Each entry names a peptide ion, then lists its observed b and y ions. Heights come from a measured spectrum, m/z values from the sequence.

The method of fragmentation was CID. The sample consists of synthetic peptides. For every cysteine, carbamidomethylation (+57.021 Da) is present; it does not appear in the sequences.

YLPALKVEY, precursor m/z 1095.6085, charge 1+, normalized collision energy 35
  [932.545, 30] = y8
  [914.535, 990] = b8
  [819.461, 590] = y7
  [785.492, 1000] = b7
  [686.424, 110] = b6
  [651.371, 80] = y5
  [558.329, 250] = b5
  [538.287, 110] = y4
  [445.245, 100] = b4
  [410.192, 170] = y3

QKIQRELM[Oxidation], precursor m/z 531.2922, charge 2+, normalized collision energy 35
  [933.519, 957] = y7
  [896.531, 391] = b7
  [805.424, 978] = y6
  [783.447, 217] = b6
  [692.340, 391] = y5
  [654.405, 65] = b5
  [564.281, 261] = y4
  [498.303, 196] = b4
  [467.263, 239] = y7++
  [448.769, 1000] = b7++
  [408.180, 43] = y3
  [403.215, 22] = y6++
  [392.227, 87] = b6++
  [370.245, 152] = b3
  [327.706, 22] = b5++
  [282.644, 935] = y4++
  [279.137, 130] = y2
  [257.161, 65] = b2
  [166.053, 217] = y1

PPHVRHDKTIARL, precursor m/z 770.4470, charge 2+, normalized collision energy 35
  [1252.691, 41] = b11
  [1181.654, 14] = b10
  [967.522, 27] = b8
  [953.553, 162] = y8
  [839.427, 1000] = b7
  [816.494, 81] = y7
  [724.400, 54] = b6
  [721.921, 149] = y12++
  [704.900, 459] = b12++
  [701.467, 959] = y6
  [673.394, 351] = y11++
  [626.849, 14] = b11++
  [604.865, 41] = y10++
  [587.341, 108] = b5
  [573.372, 27] = y5
  [472.324, 27] = y4
  [431.240, 14] = b4
  [351.237, 14] = y6++

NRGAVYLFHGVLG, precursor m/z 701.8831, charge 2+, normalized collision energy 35
  [1132.615, 10] = y11
  [1058.553, 50] = b9
  [921.494, 280] = b8
  [905.488, 30] = y8
  [774.426, 100] = b7
  [742.425, 20] = y7
  [664.367, 610] = b12++
  [661.342, 40] = b6
  [644.862, 20] = y12++
  [629.341, 30] = y6
  [607.825, 1000] = b11++
  [558.291, 820] = b10++
  [529.780, 150] = b9++
  [498.278, 40] = b5
  [482.272, 50] = y5

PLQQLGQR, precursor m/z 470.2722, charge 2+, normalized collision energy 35
  [842.484, 160] = y7
  [765.425, 40] = b7
  [729.400, 1000] = y6
  [637.367, 20] = b6
  [601.342, 460] = y5
  [580.345, 160] = b5
  [473.283, 90] = y4
  [421.746, 80] = y7++
  [365.204, 60] = y6++
  [360.199, 450] = y3
  [339.203, 250] = b3
  [303.178, 50] = y2
  [211.144, 210] = b2
  [175.119, 50] = y1

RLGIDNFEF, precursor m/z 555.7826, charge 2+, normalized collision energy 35
  [945.479, 1000] = b8
  [841.373, 34] = y7
  [816.436, 593] = b7
  [671.267, 68] = y5
  [669.368, 305] = b6
  [473.243, 1000] = b8++
  [442.197, 458] = y3
  [440.298, 153] = b4
  [408.722, 169] = b7++
  [295.129, 136] = y2
  [278.166, 51] = b5++
  [270.192, 51] = b2
  [166.086, 203] = y1

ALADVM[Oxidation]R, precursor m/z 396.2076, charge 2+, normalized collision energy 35
  [617.296, 10] = b6
  [607.287, 1000] = y5
  [536.250, 160] = y4
  [470.261, 20] = b5
  [421.223, 50] = y3
  [371.193, 40] = b4
  [360.689, 40] = y6++
  [322.154, 40] = y2
  [304.147, 40] = y5++
  [256.166, 60] = b3
  [185.128, 310] = b2
  [175.119, 10] = y1

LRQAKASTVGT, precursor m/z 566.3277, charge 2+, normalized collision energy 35
  [1012.590, 20] = b10
  [955.568, 20] = b9
  [862.463, 20] = y9
  [856.500, 80] = b8
  [755.452, 140] = b7
  [668.420, 310] = b6
  [663.367, 50] = y7
  [597.383, 380] = b5
  [535.272, 1000] = y6
  [509.786, 30] = y10++
  [506.799, 130] = b10++
  [478.288, 440] = b9++
  [469.288, 710] = b4
  [464.235, 480] = y5
  [428.754, 60] = b8++
  [398.251, 130] = b3
  [378.230, 100] = b7++
  [377.203, 30] = y4
  [334.714, 50] = b6++
  [299.195, 50] = b5++
  [276.155, 20] = y3
  [270.192, 150] = b2
  [177.087, 20] = y2

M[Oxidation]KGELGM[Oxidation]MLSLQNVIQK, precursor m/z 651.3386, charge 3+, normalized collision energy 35
  [1223.583, 38] = b11
  [1173.666, 38] = y10
  [1110.499, 57] = b10
  [1042.625, 113] = y9
  [1023.467, 113] = b9
  [929.541, 604] = y8
  [910.383, 57] = b8
  [903.452, 1000] = b16++
  [902.987, 113] = y16++
  [842.509, 472] = y7
  [839.422, 491] = b15++
  [838.939, 189] = y15++
  [810.428, 57] = y14++
  [782.880, 528] = b14++
  [779.343, 113] = b7
  [745.907, 75] = y13++
  [733.346, 321] = b13++
  [729.425, 868] = y6
  [689.365, 226] = y12++
  [676.325, 189] = b12++
  [632.307, 302] = b6
  [612.295, 491] = b11++
  [601.367, 811] = y5
  [587.337, 283] = y10++
  [575.286, 283] = b5
  [555.753, 604] = b10++
  [521.816, 94] = y9++
  [512.237, 491] = b9++
  [487.324, 283] = y4
  [465.274, 132] = y8++
  [462.202, 57] = b4
  [455.695, 170] = b8++
  [421.758, 226] = y7++
  [390.175, 57] = b7++
  [388.255, 302] = y3
  [365.216, 75] = y6++
  [333.159, 19] = b3
  [316.657, 38] = b6++
  [301.187, 38] = y5++
  [288.147, 19] = b5++
  [276.138, 189] = b2
  [275.171, 113] = y2
  [244.166, 38] = y4++
  [231.604, 38] = b4++

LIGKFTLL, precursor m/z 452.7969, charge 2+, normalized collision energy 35
  [791.503, 30] = y7
  [773.492, 170] = b7
  [678.419, 1000] = y6
  [660.408, 30] = b6
  [396.255, 10] = y7++
  [387.250, 50] = b7++
  [245.186, 20] = y2
  [227.175, 270] = b2
  [132.102, 10] = y1